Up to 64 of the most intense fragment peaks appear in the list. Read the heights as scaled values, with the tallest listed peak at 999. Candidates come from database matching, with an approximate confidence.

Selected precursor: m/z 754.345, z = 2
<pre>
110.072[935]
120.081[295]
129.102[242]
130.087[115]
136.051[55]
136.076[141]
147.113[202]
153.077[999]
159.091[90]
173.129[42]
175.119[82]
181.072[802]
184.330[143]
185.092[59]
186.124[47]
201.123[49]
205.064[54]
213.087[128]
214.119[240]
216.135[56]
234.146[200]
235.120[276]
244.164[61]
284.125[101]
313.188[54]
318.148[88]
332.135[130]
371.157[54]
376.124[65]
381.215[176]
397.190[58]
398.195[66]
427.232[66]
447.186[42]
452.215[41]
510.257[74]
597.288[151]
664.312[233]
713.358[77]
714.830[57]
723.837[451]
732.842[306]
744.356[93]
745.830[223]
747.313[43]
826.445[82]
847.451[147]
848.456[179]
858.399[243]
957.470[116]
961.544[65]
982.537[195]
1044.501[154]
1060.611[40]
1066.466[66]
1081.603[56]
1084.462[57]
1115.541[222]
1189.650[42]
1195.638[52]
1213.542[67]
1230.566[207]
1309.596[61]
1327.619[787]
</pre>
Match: (carb)-HPDASVNFSEFSK
Conf.: firm
Also possible: -
Elemental formula: C66H94N18O23 | Intensity explained: 68% | Bond coverage: 12 of 12 | Protein match: High mobility group protein B1 (HMGB1, P09429) | Position in protein: 31-43 | Species: Homo sapiens | Order not shown by the fragments: none
Identified fragments: y1 (147.113); y2 (234.146); y3 (381.215); y4 (510.257); y5 (597.288); y6 (744.356); y7 (858.399); y8 (957.470); y9 (1044.501); y10 (1115.541); y11 (1230.566); y12 (1327.619); y12^2 (664.312); b1 (181.072); y1-18 (129.102); y1-17 (130.087); y2-18 (216.135); y11-17 (1213.542); y12-18 (1309.596); b7-17 (747.313); a1 (153.077); precursor-17^2 (745.830); int. PD-28 (185.092); int. VN-28 (186.124); int. PD (213.087); int. VN (214.119); int. PDA (284.125); int. PDAS (371.157); imm(H) (110.072); imm(F) (120.081)

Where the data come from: The biological source of the sample is Homo sapiens. Experimental condition: material: high-grade serous ovarian tumour tissue; clinical group: high-grade serous ovarian cancer. Proteins were cut into peptides with trypsin. Ion dissociation was performed by HCD.